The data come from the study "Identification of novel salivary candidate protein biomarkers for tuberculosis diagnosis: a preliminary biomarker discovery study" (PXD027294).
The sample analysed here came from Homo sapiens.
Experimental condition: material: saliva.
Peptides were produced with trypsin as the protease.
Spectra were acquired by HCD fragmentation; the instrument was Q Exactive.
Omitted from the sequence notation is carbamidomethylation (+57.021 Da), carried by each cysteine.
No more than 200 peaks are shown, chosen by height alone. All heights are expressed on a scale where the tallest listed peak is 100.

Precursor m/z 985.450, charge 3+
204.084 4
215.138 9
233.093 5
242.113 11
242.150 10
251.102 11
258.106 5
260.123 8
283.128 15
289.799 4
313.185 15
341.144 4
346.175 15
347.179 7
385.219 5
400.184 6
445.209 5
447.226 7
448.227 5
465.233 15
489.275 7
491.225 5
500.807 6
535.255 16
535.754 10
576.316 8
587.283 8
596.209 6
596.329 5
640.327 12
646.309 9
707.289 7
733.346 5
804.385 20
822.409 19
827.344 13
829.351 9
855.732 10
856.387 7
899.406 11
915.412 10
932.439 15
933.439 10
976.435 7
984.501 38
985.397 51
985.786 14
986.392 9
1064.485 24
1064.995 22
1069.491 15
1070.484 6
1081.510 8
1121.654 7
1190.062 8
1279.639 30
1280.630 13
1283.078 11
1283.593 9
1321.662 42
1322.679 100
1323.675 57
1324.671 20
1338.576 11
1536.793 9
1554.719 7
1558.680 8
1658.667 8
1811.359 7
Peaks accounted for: [(489.275, "y4+"), (733.346, "y6+ +ED"), (804.385, "y7+ +A"), (932.439, "y8+ +Q"), (1069.491, "y9+ +H"), (535.255, "y9++"), (1279.639, "y11+ +PL"), (640.327, "y11++"), (1554.719, "y14+ +SST"), (1064.485, "y19++"), (1190.062, "y22++ +GGH"), (260.123, "b3+ +STA"), (827.344, "b10+"), (385.219, "y3-NH3+"), (587.283, "y5-NH3+"), (915.412, "y8-NH3+"), (242.113, "b3-H2O+"), (829.351, "b18-H2O++"), (445.209, "int PEAF"), (535.754, "y9++ 13C"), (933.439, "y8+ 13C"), (1064.995, "y19++ 13C")]
Shortlist:
#1 STAMGAGGGHPEAFESSTPLHQAEDSQVR - probable
Molecular formula: C122H188N38O46S
Matched intensity: 29%
Protein: Alpha-2-macroglobulin-like protein 1 (A2ML1, A8K2U0)
Organism: Homo sapiens
Precursor neutral mass: 2953.328 Da
Order not shown by the fragments: S1-A3, M4-G7, G8-H10, P11-E15, S16-T18, P19-L20, E24-D25, S26-R29